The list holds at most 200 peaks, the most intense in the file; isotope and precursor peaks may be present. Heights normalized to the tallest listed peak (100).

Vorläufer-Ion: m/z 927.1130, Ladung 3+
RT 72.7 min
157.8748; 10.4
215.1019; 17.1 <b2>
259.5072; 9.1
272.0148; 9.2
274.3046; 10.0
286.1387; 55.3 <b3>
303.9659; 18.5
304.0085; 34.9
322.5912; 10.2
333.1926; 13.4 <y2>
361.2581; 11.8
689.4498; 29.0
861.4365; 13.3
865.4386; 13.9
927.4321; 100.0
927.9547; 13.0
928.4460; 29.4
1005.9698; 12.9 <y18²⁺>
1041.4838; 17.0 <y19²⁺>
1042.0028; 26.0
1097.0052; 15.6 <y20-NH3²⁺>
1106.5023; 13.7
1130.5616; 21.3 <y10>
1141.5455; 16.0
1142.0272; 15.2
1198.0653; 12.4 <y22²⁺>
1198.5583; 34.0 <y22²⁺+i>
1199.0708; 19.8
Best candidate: VDAVNAQADELIESGHPENASVAEWK, probability 90%
Modified residues: none | Formula: C119H183N33O44 | Calculated monoisotopic mass: 2778.3097 Da | Mass error: +2.7 ppm | Explained intensity: 33% | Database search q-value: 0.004 | Observed mass: 2778.317 Da

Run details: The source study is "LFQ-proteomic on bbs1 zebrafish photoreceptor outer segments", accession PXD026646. Species of origin: Danio rerio. Sample conditions: material: photoreceptor outer segments (retina); genotype: wild type sibling; time: adult, 5 months; extract: sucrose gradient enriched outer segments. The proteins underwent trypsin digestion. MS2 spectra: HCD, acquired on Q Exactive HF.